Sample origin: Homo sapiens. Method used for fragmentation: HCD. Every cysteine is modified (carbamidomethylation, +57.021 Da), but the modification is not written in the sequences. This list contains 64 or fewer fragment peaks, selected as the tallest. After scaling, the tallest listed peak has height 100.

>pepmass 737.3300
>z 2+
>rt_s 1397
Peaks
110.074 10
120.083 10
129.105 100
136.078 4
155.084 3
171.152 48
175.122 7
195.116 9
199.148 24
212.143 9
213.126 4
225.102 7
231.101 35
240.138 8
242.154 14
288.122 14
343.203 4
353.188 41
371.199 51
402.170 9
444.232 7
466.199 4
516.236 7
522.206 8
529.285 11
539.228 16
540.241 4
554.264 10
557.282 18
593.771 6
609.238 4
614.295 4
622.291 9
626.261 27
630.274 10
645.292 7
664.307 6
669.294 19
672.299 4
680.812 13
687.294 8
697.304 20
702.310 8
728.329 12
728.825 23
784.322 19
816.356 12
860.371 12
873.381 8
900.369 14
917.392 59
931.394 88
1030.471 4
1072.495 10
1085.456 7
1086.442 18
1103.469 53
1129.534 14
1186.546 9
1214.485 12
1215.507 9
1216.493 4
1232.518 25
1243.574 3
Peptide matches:
1. (ac)-AKEWGYASHNGPD [99%]
Elemental formula: C65H88N18O22
Calculated mass: 1472.6321 Da
Precursor error: +9.1 ppm
From protein: Carbonic anhydrase 3 (CA3, P07451)
Species: Homo sapiens
Observed mass: 1472.645 Da
Peaks accounted for:
110.074 Imm-H
136.078 Imm-Y
155.084 int GP
225.102 int SH
231.101 y2
242.154 b2
288.122 y3
343.203 a3
353.188 b3-H2O
371.199 b3
402.170 y4
444.232 int KEW
522.206 y5-NH3
529.285 a4
539.228 y5
557.282 b4
593.771 b10(2+)
609.238 y6-NH3
614.295 b5
622.291 b11(2+)
626.261 y6
672.299 y12-NH3(2+)
680.812 y12(2+)
697.304 y7
728.329 precursor-H2O(2+)
728.825 precursor-NH3(2+)
860.371 y8
900.369 y9-NH3
917.392 y9
1072.495 b9
1085.456 y10-H2O
1086.442 y10-NH3
1103.469 y10
1186.546 b10
1215.507 y11-NH3
1232.518 y11
1243.574 b11